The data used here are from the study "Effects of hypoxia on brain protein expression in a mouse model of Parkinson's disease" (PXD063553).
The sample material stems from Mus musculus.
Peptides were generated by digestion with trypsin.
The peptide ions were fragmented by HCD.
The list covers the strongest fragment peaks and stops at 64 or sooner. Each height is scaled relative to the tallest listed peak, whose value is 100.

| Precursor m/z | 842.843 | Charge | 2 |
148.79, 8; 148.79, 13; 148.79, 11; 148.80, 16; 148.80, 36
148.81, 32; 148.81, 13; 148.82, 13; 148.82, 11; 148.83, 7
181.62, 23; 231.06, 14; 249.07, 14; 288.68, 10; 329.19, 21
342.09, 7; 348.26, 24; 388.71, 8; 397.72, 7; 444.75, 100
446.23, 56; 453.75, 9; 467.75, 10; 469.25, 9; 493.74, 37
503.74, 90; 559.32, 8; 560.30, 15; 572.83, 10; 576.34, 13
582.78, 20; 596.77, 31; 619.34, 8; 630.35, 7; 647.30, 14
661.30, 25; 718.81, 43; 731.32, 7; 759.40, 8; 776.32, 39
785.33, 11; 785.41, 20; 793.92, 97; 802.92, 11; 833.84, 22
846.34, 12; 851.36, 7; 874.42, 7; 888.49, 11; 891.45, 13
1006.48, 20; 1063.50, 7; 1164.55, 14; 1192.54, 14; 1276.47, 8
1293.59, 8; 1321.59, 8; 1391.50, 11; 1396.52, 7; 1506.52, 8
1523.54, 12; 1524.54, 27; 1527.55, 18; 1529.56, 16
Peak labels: 249.07 y(2) +DD, 576.34 b(2) +[TMTpro]-RD, 891.45 b(5) +AED, 1006.48 b(6) +D, 503.74 b(6)++, 1063.50 b(7) +G, 1192.54 b(8) +E, 596.77 b(8)++, 1321.59 b(9) +E, 661.30 b(9)++, 718.81 b(10)++ +D, 776.32 b(11)++ +D, 231.06 y(2)-H2O, 559.32 b(2)-NH3, 630.35 b(3)-NH3, 759.40 b(4)-NH3, 874.42 b(5)-NH3, 1164.55 a(8), 1293.59 a(9), 833.84 precursor-H2O++
Peptide call: [TMTpro]-RDAEDDGEEDDD
Probability: 99%
PTMs: a TMTpro tag on the N-terminus
Monoisotopic mass: 1683.6668 Da
Explained intensity: 33%
Bonds covered: 8 of 11
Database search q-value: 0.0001
Source protein: Acidic leucine-rich nuclear phosphoprotein 32 family member E (Anp32e, P97822)
Protein positions: 249-260
Organism: Mus musculus
Residues the ladder does not order: R1-D2, A3-D5